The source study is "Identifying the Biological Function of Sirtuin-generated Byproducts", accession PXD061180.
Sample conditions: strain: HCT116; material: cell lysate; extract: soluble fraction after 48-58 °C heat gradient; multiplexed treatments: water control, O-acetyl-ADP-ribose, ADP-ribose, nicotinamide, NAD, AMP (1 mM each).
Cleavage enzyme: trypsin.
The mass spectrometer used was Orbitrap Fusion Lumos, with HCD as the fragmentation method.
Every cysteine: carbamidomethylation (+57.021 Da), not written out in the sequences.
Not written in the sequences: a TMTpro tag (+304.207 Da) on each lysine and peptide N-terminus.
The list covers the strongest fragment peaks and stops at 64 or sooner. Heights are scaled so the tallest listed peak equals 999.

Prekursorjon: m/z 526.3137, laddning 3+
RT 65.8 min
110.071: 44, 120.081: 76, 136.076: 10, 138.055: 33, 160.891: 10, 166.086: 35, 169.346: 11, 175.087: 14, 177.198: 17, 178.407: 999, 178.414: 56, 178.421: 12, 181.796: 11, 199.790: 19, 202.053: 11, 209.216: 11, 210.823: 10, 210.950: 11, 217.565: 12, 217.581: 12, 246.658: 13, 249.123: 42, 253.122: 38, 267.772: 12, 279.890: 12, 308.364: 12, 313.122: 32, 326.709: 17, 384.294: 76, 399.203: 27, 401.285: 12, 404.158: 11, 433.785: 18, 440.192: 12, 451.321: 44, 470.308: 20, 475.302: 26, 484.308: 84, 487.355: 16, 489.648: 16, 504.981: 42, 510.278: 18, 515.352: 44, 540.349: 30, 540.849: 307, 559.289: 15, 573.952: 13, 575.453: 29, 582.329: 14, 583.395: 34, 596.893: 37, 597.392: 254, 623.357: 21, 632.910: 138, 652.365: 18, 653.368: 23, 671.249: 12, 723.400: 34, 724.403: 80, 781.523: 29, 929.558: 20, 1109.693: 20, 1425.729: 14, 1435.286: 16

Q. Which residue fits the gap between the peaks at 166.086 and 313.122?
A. The match is methionine (M) with oxidation: gap 147.036, residue mass 147.035.

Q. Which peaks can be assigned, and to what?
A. 166.086 -> y1 +F | 313.122 -> y2 +M[Oxidation] | 433.785 -> b2^2 +KE | 484.308 -> b3^2 +T | 540.849 -> b4^2 +L | 597.392 -> b5^2 +L | 632.910 -> b6^2 +A | 249.123 -> y2-CH4SO | 475.302 -> b3-H2O^2 | 504.981 -> precursor-CH4SO^3 | 120.081 -> imm F

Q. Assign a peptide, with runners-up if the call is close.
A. KETLLAM[Oxidation]F
Match probability: 99%
Competing matches: n/a

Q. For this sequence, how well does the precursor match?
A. Computed m/z 526.3137, giving +0.1 ppm error.

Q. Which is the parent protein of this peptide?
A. Threonine--tRNA ligase 1, cytoplasmic (TARS1, P26639), residues 223 to 230.

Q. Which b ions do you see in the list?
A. b2, b3, b4, b5 and b6.